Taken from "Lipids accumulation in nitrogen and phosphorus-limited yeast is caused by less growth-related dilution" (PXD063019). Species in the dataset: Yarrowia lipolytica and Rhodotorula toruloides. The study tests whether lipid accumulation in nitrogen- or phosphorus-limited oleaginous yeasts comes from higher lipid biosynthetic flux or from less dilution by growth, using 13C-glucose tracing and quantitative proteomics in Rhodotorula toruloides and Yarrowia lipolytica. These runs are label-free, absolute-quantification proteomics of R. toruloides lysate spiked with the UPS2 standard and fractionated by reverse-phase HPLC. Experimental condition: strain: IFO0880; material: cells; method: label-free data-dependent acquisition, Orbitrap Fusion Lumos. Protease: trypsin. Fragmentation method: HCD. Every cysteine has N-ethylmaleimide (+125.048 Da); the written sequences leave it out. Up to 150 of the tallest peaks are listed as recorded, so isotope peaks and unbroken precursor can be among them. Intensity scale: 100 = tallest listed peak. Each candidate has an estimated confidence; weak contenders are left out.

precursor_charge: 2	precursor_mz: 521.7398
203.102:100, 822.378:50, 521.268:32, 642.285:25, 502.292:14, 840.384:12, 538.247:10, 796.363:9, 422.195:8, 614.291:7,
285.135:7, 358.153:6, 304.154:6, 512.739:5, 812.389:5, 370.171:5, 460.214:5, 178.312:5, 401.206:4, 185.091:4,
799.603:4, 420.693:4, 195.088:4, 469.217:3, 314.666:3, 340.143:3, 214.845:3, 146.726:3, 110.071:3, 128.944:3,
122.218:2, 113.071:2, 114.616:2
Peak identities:
203.102: y2
304.154: y3
401.206: y4
285.135: b2
422.195: b3
642.285: b5
370.171: b6^2
840.384: b7
420.693: b7^2
469.217: b8^2
185.091: y2-H2O
822.378: b7-H2O
460.214: b8-H2O^2
812.389: a7
512.739: precursor-H2O^2
195.088: int HG
358.153: int HGY
110.071: imm(H)
Top hit: FHHGYPTPS
Estimated confidence: high
Modified residues: none | Chemical formula: C49H63N13O13 | Error: -1.7 ppm | Intensity explained: 72% | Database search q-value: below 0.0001